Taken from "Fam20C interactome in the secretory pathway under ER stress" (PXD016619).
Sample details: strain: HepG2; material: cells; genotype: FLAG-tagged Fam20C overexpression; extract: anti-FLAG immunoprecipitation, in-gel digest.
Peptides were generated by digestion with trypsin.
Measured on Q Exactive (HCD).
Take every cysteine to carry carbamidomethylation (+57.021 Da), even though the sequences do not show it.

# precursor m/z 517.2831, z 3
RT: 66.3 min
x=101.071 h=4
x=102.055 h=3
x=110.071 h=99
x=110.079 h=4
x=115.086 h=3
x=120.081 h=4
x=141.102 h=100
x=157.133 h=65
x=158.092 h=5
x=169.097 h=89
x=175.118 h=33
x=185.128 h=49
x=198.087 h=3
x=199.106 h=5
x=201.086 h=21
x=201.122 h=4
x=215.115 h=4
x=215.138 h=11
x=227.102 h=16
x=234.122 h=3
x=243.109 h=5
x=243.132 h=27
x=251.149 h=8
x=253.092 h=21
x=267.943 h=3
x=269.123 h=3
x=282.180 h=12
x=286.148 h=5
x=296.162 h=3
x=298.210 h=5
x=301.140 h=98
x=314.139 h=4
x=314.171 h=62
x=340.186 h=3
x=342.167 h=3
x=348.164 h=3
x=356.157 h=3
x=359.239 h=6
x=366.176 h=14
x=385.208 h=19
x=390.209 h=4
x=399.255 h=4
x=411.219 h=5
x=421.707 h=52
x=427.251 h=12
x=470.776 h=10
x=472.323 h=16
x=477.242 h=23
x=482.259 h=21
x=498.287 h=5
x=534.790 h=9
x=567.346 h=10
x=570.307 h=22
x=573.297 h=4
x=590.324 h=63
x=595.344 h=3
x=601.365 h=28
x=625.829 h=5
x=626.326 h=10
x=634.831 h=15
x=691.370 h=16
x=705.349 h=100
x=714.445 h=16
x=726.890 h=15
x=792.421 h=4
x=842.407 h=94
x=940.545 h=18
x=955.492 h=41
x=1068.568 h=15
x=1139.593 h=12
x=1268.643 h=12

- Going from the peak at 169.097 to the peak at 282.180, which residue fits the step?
  The residue mass of leucine or isoleucine (L/I) is 113.084, which matches the gap of 113.083.

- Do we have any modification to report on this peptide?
  Negative.

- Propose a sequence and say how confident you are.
  PAIEALLHDLSSQR
Estimated probability: 0.99
Also possible: nothing close

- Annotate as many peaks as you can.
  {"y6": 705.349, "a2": 141.102, "imm(H)": 110.071, "y7": 842.407, "b2": 169.097, "internal AI-CO": 157.133, "y5": 590.324, "internal AIE": 314.171, "y7++": 421.707, "internal AI": 185.128, "y8": 955.492, "y1": 175.118, "internal IE": 243.132, "y4": 477.242, "y10++": 570.307, "internal EA": 201.086, "internal HD": 253.092, "b5": 482.259, "internal AIEA": 385.208, "y12++": 691.370, "y13++": 726.890, "y11++": 634.831, "y9": 1068.568, "internal LHD": 366.176, "b3": 282.180, "y11": 1268.643, "internal IEAL": 427.251, "internal IE-CO": 215.138, "a6": 567.346, "y9++": 534.790, "internal LH": 251.149, "y11-H2O++": 625.829, "y1-NH3": 158.092, "y2-NH3": 286.148, "internal ALL": 298.210, "b4": 411.219, "y3": 390.209, "imm(Q)": 101.071, "internal LS": 201.122, "y5-NH3": 573.297, "b6": 595.344, "internal AIE-H2O": 296.162, "imm(E)": 102.055}